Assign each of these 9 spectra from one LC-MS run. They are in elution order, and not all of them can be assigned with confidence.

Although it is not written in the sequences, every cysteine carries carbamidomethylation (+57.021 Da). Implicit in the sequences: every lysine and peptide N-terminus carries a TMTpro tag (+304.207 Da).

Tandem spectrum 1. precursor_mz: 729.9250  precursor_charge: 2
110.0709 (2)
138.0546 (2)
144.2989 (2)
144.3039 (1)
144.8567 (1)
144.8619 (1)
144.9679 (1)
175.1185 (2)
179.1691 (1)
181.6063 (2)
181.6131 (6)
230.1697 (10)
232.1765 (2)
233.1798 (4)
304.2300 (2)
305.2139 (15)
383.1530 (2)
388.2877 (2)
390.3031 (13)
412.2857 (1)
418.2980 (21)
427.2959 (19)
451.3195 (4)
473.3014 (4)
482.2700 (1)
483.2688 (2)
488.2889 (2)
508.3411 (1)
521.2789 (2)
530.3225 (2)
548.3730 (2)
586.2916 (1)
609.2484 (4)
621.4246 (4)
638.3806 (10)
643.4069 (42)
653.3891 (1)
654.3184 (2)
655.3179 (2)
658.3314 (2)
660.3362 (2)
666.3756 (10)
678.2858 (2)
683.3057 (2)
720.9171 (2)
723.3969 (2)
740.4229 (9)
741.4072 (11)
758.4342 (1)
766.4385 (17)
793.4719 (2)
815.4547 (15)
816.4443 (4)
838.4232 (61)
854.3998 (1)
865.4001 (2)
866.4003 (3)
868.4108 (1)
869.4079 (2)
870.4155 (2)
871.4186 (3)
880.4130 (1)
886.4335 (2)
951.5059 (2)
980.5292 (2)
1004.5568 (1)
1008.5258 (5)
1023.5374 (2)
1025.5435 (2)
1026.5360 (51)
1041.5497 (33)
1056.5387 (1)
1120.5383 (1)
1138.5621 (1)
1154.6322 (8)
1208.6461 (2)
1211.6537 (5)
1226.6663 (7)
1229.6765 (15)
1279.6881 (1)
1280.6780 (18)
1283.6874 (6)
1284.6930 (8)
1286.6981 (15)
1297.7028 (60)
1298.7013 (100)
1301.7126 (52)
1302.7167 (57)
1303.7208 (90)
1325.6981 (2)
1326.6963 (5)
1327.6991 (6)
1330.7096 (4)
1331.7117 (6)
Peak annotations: 305.2139 intact tag, 390.3031 a1, 418.2980 b1, 451.3195 y1, 508.3411 y2, 521.2789 y7 2+, 621.4246 y3, 638.3806 a3, 666.3756 b3, 720.9171 precursor-H2O 2+, 723.3969 b4, 793.4719 y5, 838.4232 b5, 951.5059 b6, 980.5292 a7, 1008.5258 b7, 1023.5374 y7-H2O, 1041.5497 y7
Interpretation: LPEGDLGK plus a sodium ion in place of a proton (+21.982 Da), site not determined (very likely, 90%)
Precursor neutral mass: 1457.835 Da

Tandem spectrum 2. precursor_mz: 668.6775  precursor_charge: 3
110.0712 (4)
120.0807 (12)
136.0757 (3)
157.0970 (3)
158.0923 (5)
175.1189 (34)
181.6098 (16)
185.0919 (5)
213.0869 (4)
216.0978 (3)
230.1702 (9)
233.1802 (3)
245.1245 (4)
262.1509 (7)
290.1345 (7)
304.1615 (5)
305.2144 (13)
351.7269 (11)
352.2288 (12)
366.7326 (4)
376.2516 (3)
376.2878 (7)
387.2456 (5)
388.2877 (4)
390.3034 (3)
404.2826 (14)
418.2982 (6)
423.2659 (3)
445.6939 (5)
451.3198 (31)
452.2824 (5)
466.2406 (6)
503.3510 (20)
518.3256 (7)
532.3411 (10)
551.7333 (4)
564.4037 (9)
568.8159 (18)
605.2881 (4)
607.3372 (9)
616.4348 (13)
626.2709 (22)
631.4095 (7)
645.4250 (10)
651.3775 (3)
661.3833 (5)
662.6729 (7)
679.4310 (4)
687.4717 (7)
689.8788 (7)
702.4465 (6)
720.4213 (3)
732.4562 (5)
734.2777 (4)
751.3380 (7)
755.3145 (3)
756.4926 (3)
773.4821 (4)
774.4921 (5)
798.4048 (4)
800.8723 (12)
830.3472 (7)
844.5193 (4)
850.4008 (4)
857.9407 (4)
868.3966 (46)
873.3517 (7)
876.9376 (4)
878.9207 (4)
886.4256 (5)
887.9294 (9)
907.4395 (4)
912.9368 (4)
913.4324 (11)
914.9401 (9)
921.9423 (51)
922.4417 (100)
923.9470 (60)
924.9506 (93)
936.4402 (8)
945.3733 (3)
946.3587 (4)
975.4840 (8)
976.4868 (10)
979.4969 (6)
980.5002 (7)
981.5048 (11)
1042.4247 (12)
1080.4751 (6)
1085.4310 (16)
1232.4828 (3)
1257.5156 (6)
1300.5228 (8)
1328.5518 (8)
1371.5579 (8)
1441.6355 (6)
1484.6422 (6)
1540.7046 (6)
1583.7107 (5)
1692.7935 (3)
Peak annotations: 120.0807 F immonium, 158.0923 y1-NH3, 175.1189 y1, 245.1245 y2-NH3, 262.1509 y2, 305.2144 intact tag, 376.2878 a1, 404.2826 b1, 466.2406 y4, 503.3510 b2, 551.7333 y9 2+, 616.4348 b3, 626.2709 y5, 662.6729 precursor-H2O 3+, 687.4717 b4, 751.3380 y13 2+, 755.3145 y6, 756.4926 b5-H2O, 800.8723 y14 2+, 868.3966 y7, 1085.4310 y9-NH3, 1300.5228 y11-NH3, 1371.5579 y12-NH3, 1484.6422 y13-NH3, 1583.7107 y14-NH3
Interpretation: VVLASQPDLECGFSR and a sodium ion in place of a proton (+21.982 Da), position not fixed by the fragments (very likely, 90%)
Precursor neutral mass: 2003.011 Da

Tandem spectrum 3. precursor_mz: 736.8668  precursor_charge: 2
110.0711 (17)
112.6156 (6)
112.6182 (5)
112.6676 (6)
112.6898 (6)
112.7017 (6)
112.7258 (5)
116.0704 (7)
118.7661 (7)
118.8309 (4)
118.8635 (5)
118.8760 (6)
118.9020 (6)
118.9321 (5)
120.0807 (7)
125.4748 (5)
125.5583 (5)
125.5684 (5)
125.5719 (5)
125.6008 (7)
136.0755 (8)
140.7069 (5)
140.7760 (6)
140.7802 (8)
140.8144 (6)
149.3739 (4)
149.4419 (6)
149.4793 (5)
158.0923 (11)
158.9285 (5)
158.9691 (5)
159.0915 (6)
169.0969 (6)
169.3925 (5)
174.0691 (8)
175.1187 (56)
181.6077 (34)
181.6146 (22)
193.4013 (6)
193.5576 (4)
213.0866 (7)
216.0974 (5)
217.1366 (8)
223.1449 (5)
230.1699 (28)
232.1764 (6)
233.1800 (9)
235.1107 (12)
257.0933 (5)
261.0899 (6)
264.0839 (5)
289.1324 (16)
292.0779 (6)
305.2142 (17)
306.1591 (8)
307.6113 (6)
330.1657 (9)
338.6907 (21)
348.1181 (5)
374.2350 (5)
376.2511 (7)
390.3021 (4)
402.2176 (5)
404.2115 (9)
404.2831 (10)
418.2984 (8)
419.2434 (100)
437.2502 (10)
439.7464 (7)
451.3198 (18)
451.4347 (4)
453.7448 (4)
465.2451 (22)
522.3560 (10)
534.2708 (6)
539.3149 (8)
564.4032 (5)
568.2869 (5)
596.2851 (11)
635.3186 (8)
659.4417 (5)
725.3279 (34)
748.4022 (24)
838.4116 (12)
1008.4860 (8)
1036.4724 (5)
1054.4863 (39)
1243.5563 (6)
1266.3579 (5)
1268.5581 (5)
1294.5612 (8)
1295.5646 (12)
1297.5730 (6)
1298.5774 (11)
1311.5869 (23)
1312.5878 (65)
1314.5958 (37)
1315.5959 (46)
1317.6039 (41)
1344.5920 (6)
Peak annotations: 158.0923 y1-NH3, 175.1187 y1, 289.1324 y2-NH3, 305.2142 intact tag, 306.1591 y2, 330.1657 int. LTD, 402.2176 y3-NH3, 419.2434 y3, 437.2502 a1, 465.2451 b1, 534.2708 y4, 568.2869 a2, 596.2851 b2, 635.3186 y5, 725.3279 b3, 748.4022 y6, 838.4116 b4, 1008.4860 y8, 1036.4724 b6-H2O, 1054.4863 b6
Interpretation: CMELTDLMR (near certain, 99%)
Modified residues: only the fixed ones
Error: +2.2 ppm
Bonds covered: 8 of 8
Precursor neutral mass: 1471.719 Da

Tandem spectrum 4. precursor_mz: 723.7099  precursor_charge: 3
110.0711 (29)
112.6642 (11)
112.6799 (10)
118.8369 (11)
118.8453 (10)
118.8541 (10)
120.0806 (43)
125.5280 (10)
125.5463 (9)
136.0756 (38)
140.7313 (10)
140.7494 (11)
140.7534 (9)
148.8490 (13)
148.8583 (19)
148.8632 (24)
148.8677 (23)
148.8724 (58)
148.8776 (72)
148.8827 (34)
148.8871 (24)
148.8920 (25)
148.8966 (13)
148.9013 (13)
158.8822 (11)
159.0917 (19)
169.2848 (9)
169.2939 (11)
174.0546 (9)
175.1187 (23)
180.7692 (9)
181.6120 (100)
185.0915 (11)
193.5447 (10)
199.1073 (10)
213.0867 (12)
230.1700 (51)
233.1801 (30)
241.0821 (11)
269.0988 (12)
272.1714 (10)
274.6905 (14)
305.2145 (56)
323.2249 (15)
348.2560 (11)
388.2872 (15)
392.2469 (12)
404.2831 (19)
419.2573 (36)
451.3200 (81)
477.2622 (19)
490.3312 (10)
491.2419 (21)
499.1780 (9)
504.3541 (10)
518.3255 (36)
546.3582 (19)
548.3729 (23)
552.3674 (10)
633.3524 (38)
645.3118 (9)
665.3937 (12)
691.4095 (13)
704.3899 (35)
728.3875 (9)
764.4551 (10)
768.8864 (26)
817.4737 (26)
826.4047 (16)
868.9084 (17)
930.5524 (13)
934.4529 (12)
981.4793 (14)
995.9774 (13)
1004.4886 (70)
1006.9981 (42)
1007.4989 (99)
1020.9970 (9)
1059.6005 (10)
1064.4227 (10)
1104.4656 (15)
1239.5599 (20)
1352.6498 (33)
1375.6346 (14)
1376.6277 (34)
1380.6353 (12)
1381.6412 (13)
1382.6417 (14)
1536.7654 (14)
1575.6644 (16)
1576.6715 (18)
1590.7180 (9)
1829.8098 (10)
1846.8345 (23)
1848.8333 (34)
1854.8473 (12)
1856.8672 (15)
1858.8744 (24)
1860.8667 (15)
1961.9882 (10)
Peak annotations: none
Interpretation: no confident match
Precursor neutral mass: 2168.108 Da

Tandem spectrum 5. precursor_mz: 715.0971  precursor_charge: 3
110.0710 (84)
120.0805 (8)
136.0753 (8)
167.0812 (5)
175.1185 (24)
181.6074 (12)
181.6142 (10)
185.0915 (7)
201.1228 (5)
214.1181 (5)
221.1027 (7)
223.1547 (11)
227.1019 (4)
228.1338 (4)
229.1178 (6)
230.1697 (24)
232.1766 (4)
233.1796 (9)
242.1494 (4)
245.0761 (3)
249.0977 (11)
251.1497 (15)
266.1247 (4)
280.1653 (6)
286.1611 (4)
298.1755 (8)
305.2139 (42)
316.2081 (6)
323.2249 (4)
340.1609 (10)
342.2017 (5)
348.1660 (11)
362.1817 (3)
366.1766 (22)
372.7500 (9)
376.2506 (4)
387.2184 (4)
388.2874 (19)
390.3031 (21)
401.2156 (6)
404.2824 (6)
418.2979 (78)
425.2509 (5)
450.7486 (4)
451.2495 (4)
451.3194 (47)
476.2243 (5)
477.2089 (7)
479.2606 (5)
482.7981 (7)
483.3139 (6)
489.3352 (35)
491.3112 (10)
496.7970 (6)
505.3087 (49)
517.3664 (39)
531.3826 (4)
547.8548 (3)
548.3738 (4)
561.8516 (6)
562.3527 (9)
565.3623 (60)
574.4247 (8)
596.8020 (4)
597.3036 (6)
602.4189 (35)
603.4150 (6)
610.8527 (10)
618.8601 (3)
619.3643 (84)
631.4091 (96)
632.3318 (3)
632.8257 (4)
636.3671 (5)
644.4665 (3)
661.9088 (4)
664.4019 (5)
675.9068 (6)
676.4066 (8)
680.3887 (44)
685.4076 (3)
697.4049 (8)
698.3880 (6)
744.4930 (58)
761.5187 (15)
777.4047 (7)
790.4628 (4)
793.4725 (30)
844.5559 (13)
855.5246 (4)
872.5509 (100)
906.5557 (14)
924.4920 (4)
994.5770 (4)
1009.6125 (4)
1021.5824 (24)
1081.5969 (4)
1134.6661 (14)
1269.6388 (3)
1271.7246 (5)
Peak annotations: 110.0710 H immonium, 201.1228 int. LD-CO, 214.1181 int. VN, 223.1547 int. HL-CO, 228.1338 int. NL, 229.1178 int. LD, 242.1494 int. LQ, 251.1497 int. HL, 266.1247 int. QH, 305.2139 intact tag, 342.2017 int. LDL, 366.1766 int. HLD, 390.3031 a1, 418.2979 b1, 451.3194 y1, 479.2606 int. HLDL, 496.7970 b6-NH3 2+, 505.3087 b6 2+, 517.3664 b2, 561.8516 b7 2+, 565.3623 y2, 603.4150 a3, 610.8527 b8-NH3 2+, 619.3643 b8 2+, 631.4091 b3, 636.3671 y8 2+, 675.9068 b9 2+, 676.4066 b9 2+ isotope, 680.3887 y3, 744.4930 b4, 793.4725 y4, 844.5559 a5, 855.5246 b5-NH3, 872.5509 b5, 906.5557 y5, 1009.6125 b6, 1021.5824 y6, 1134.6661 y7, 1271.7246 y8
Interpretation: LVNLQHLDLLN(deam)NK (near certain, 98%)
Modified residues: deamidation on N11
Error: +1.7 ppm
Bonds covered: 12 of 12
Precursor neutral mass: 2142.269 Da

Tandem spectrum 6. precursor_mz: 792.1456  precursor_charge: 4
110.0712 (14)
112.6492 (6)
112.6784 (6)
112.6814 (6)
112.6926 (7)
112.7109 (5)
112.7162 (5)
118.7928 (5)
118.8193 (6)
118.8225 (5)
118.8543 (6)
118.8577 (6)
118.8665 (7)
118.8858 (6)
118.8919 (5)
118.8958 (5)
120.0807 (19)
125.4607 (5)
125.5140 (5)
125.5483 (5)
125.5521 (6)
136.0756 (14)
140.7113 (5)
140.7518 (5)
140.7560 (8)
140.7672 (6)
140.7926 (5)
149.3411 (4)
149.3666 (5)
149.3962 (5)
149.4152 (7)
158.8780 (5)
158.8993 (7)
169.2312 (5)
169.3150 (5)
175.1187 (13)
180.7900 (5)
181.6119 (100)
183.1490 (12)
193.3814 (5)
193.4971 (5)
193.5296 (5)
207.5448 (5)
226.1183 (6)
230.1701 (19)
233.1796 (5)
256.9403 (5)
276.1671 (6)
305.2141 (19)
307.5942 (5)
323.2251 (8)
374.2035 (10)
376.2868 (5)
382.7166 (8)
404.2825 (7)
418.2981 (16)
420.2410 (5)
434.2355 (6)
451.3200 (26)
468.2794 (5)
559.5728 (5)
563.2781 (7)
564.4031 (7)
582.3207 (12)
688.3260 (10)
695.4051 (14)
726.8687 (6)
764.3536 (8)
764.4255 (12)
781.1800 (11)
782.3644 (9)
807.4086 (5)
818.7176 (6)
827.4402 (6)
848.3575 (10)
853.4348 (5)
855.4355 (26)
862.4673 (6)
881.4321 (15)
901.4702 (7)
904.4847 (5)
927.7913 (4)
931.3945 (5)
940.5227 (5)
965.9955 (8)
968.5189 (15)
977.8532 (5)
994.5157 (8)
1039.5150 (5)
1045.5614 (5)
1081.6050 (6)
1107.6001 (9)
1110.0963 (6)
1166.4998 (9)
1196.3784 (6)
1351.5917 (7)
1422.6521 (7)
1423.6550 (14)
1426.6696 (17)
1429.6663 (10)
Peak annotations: 136.0756 Y immonium, 175.1187 y1, 276.1671 y2, 305.2141 intact tag, 468.2794 b1, 582.3207 b2, 688.3260 y6, 695.4051 b3, 827.4402 a4, 848.3575 y7, 855.4355 b4, 931.3945 y8-CH4SO, 940.5227 a5, 968.5189 b5, 1081.6050 b6, 1351.5917 y12-CH4SO
Interpretation: YNLCIIPIGGGTSVSYGLM(ox)CPADETR with an M+1 precursor (very likely, 90%)
Modified residues: oxidation on M19
Bonds covered: 10 of 25
Precursor neutral mass: 3164.553 Da (M+1 peak)

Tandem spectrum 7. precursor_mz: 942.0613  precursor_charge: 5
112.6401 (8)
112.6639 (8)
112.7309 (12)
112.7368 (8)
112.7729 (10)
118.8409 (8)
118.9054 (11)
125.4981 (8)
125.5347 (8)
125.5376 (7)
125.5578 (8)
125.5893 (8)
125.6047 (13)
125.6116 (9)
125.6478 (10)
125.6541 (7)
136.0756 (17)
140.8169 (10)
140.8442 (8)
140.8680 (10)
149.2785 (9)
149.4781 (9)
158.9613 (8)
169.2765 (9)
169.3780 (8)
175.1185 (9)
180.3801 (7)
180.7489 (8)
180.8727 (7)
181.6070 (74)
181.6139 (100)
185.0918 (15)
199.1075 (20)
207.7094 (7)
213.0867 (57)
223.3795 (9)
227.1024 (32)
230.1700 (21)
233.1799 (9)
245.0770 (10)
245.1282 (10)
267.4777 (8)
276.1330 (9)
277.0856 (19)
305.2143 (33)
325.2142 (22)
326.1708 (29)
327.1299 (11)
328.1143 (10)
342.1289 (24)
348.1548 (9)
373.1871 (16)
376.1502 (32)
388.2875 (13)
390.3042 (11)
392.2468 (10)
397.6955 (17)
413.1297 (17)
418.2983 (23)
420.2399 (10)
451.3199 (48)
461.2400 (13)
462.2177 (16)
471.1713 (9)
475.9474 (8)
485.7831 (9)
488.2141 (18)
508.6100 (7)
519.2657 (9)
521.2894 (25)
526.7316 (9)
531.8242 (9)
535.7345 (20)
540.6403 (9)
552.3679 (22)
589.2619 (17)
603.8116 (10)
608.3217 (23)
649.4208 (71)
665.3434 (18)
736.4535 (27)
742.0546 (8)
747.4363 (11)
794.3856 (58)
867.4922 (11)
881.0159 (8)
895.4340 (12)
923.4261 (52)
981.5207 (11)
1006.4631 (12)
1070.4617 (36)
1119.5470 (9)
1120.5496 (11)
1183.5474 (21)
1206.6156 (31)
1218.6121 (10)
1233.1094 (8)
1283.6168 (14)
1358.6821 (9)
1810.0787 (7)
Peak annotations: 136.0756 Y immonium, 305.2143 intact tag, 325.2142 y3 2+, 326.1708 int. PVE, 342.1289 int. PED, 373.1871 int. PFQ, 376.1502 int. PDY, 392.2468 b1, 451.3199 y1, 471.1713 int. PEDE, 488.2141 int. PFQD, 521.2894 b2, 552.3679 y2, 589.2619 int. PFQDT, 603.8116 y8 2+, 608.3217 b3, 649.4208 y3, 665.3434 b4, 736.4535 y4, 794.3856 b5, 895.4340 a6, 923.4261 b6, 1006.4631 b7-CH4SO, 1070.4617 b7, 1119.5470 b8-CH4SO, 1120.5496 b8-CH4SO isotope, 1183.5474 b8, 1206.6156 y8, 1218.6121 b9-CH4SO
Interpretation: SESGEEM(ox)LVPFQDTPVEVEQNTELPDYLPEDESPTK with an M+3 precursor (very likely, 85%)
Modified residues: oxidation on M7
Bonds covered: 13 of 35
Precursor neutral mass: 4705.270 Da (M+3 peak)

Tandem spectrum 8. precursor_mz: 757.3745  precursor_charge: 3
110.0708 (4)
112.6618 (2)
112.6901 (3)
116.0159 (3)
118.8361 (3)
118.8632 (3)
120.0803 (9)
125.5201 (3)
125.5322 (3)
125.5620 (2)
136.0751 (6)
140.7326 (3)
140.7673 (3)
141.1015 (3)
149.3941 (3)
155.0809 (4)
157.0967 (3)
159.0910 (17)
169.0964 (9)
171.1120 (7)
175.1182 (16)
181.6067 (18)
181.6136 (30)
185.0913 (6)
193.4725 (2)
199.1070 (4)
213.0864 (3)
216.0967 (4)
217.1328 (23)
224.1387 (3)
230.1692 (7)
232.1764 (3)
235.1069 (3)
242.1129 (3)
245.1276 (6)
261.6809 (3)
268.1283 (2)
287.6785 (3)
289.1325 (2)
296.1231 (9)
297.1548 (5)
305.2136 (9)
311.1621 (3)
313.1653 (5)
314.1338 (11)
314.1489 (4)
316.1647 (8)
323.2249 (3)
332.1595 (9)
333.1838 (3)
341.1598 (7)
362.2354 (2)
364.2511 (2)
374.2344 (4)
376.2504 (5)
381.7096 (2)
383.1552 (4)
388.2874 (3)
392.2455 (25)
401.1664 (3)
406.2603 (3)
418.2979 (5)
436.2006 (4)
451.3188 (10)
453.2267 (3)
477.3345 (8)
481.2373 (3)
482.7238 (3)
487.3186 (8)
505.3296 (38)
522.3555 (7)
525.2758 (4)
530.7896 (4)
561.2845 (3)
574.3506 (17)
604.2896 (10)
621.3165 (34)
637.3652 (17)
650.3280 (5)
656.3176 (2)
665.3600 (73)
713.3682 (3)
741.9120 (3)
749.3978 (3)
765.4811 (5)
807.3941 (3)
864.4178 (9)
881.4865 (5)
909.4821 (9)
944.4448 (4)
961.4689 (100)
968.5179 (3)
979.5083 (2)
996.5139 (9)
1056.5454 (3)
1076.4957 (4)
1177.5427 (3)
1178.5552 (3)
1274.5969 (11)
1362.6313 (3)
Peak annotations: 120.0803 F immonium, 141.1015 int. PA-CO, 155.0809 int. PG, 157.0967 int. SP-CO, 159.0910 W immonium, 169.0964 int. PA, 171.1120 int. PT-CO, 175.1182 y1, 185.0913 int. SP, 199.1070 int. PT, 213.0864 int. DP, 217.1328 int. PF-CO, 235.1069 int. FS, 245.1276 int. PF, 289.1325 y2-NH3, 296.1231 int. PTD-H2O, 305.2136 intact tag, 311.1621 y5 2+, 314.1338 int. PTD, 314.1489 int. PFS-H2O, 316.1647 int. PAF, 332.1595 int. PFS, 341.1598 int. PGW, 364.2511 a1, 392.2455 b1, 401.1664 int. SPTD, 436.2006 y3-NH3, 453.2267 y3, 477.3345 a2, 481.2373 y8 2+, 487.3186 b2-H2O, 505.3296 b2, 604.2896 y5-NH3, 621.3165 y5, 637.3652 a3, 656.3176 int. PGWPAF, 665.3600 b3, 807.3941 y6, 864.4178 y7, 881.4865 a5, 909.4821 b5, 944.4448 y8-NH3, 961.4689 y8, 968.5179 a6, 996.5139 b6, 1076.4957 y9, 1177.5427 y10, 1178.5552 y10 isotope, 1274.5969 y11
Interpretation: SLCPFSPTDPGWPAFMR (near certain, 99%)
Modified residues: only the fixed ones
Error: +1.4 ppm
Bonds covered: 13 of 16
Precursor neutral mass: 2269.102 Da

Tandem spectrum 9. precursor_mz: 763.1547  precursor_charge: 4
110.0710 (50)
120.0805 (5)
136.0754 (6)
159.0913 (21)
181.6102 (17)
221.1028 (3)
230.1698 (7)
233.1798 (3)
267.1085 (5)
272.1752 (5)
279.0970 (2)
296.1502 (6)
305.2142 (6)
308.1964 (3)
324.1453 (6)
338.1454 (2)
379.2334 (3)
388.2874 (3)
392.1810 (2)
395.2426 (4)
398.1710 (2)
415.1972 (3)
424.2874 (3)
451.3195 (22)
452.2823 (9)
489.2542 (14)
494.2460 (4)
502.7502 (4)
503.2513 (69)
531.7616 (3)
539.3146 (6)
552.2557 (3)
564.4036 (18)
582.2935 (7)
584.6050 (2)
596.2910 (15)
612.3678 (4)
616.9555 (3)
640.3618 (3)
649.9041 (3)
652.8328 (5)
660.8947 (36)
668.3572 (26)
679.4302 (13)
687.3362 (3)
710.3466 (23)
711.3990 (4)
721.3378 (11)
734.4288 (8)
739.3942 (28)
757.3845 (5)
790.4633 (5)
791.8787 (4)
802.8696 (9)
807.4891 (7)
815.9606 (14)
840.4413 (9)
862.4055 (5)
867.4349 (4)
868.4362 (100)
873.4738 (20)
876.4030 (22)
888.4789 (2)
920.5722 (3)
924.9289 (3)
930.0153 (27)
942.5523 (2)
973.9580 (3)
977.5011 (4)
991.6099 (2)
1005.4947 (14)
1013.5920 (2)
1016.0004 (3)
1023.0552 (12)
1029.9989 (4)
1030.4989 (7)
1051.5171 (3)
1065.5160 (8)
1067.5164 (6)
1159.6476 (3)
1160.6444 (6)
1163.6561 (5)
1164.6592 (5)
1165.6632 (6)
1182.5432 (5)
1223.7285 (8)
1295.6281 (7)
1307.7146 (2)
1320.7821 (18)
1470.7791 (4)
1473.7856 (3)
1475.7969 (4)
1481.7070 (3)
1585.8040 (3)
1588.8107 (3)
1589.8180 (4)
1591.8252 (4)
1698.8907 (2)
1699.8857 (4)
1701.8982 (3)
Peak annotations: none
Interpretation: unknown
Precursor neutral mass: 3048.590 Da

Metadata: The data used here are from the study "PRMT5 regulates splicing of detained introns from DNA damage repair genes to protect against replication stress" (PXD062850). Source organism: Homo sapiens. The study asks why Merkel cell carcinoma cells are sensitive to PRMT5 inhibition. Cells were treated with a PRMT5 inhibitor for 4, 8 or 12 days and profiled by multiplexed TMT proteomics, alongside CRISPR screening and transcriptome analysis of detained intron splicing. Conditions of this sample: material: Merkel cell carcinoma cells. The digestion used trypsin. MS instrument: Orbitrap Eclipse | fragmentation: HCD.